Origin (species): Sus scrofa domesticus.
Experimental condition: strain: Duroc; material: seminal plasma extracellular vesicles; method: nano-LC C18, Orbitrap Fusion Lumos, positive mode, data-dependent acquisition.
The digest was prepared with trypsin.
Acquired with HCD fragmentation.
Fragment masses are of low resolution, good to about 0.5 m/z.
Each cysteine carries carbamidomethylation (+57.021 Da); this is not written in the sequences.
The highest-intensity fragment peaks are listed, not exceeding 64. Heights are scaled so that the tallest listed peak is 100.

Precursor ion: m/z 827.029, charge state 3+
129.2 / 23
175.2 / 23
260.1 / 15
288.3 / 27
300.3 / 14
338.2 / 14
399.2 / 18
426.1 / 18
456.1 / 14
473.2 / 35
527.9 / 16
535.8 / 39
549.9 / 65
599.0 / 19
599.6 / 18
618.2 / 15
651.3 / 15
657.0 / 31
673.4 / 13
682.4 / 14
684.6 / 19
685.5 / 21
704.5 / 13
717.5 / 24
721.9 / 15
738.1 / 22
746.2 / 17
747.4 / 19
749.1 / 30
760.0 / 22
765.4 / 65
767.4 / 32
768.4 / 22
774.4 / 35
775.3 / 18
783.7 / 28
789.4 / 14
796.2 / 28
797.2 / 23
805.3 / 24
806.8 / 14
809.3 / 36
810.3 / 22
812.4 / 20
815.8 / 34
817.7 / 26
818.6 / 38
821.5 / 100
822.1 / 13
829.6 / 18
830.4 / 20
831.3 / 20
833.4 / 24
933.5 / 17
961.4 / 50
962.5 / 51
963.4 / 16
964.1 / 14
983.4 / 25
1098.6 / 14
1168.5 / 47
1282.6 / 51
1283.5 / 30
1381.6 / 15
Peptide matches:
  RGGSDLCSQHVNGQTDNFGNCR 99%
Mods: only the fixed ones
Share of listed intensity explained: 33%
Bond coverage: 10 of 21
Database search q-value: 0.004
Neutral mass: 2478.065 Da
Cleavage: one end was not made by the enzyme
Fragment assignments: {"y1": 175.2, "b5-17": 456.1, "b5": 473.2, "b10^2 or y14^3": 549.9, "b11^2": 599.6, "y12-18^2": 682.4, "b7": 746.2, "b14^2": 749.1, "y13^2": 760.0, "y6": 767.4, "a8": 805.3, "b8": 833.4, "b9": 961.4, "y8": 983.4, "b10": 1098.6, "y10": 1168.5, "y11": 1282.6, "y11 isotope": 1283.5, "y12": 1381.6}